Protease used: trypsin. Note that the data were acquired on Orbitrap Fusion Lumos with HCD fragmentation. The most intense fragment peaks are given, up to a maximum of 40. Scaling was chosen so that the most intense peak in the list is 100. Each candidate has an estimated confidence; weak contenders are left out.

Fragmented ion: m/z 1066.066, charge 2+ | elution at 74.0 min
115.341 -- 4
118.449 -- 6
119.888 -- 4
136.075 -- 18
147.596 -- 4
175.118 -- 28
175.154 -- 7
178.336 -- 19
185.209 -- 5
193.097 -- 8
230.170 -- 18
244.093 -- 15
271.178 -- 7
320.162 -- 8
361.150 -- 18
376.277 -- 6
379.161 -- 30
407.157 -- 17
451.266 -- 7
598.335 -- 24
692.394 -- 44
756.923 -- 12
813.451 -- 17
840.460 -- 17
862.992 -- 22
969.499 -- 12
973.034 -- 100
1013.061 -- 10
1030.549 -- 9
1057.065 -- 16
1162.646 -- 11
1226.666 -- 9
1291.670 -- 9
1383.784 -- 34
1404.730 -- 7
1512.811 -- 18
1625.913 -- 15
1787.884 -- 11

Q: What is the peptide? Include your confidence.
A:
1) ADGYVLEGK[TMT6plex]ELEFYLR (prob. 99%)

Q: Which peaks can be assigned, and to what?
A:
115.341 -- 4 ?
118.449 -- 6 ?
119.888 -- 4 ?
136.075 -- 18 immonium Y
147.596 -- 4 ?
175.118 -- 28 y(1)
175.154 -- 7 ?
178.336 -- 19 ?
185.209 -- 5 ?
193.097 -- 8 ?
230.170 -- 18 intact tag
244.093 -- 15 b(3)
271.178 -- 7 y(2)-17
320.162 -- 8 int. GYV
361.150 -- 18 ?
376.277 -- 6 ?
379.161 -- 30 a(4)
407.157 -- 17 b(4)
451.266 -- 7 y(3)
598.335 -- 24 y(4)
692.394 -- 44 y(9)(2+)
756.923 -- 12 y(10)(2+)
813.451 -- 17 y(11)(2+)
840.460 -- 17 y(6)
862.992 -- 22 y(12)(2+)
969.499 -- 12 y(7)
973.034 -- 100 y(14)(2+)
1013.061 -- 10 ?
1030.549 -- 9 y(15)(2+)
1057.065 -- 16 parent-18(2+)
1162.646 -- 11 ?
1226.666 -- 9 ?
1291.670 -- 9 b(10)
1383.784 -- 34 y(9)
1404.730 -- 7 ?
1512.811 -- 18 y(10)
1625.913 -- 15 y(11)
1787.884 -- 11 ?

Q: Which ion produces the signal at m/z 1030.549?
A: The peak at m/z 1030.549 belongs to y(15)(2+), i.e. the last 15 residues (DGYVLEGKELEFYLR), charge 2+.

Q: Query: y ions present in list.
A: y1, y3, y4, y6, y7, y9, y10, y11, y12, y14 and y15.